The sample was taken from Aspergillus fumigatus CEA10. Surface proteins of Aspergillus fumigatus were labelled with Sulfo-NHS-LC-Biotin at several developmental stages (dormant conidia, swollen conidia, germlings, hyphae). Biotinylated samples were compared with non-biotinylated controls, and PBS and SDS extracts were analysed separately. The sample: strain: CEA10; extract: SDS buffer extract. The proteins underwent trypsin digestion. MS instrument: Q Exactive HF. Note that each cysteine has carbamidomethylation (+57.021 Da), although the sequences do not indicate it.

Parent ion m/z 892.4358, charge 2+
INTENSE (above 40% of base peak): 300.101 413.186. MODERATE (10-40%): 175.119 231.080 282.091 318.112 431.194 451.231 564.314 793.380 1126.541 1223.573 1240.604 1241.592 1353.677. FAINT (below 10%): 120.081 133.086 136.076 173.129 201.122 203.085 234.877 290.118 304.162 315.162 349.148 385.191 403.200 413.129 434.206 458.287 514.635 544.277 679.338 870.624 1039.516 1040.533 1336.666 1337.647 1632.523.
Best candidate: [Formyl]-AMSILNSFVNDIFER (confidence 90%)
Elemental formula: C79H122N20O25S | Precursor error: -2.3 ppm | Backbone bonds with an ion: 12 of 14 | Species: Aspergillus fumigatus | Neutral mass: 1782.857 Da | Residues whose order the peaks leave open: A1-M2, F8-V9
Peak labels: y1 175.12, y2 304.16, y3 451.23, y4 564.31, y5 679.34, y6 793.38, y8 1039.52, y9 1126.54, y10 1240.60, y11 1353.68, b2 231.08, b3 318.11, b4 431.19, b5 544.28, y3-NH3 434.21, y10-NH3 1223.57, y11-NH3 1336.67, b3-H2O 300.10, b4-H2O 413.19, a2 203.09, a3 290.12, a4 403.20, int. SI-CO 173.13, int. SI 201.12, int. NSF 349.15, imm(F) 120.08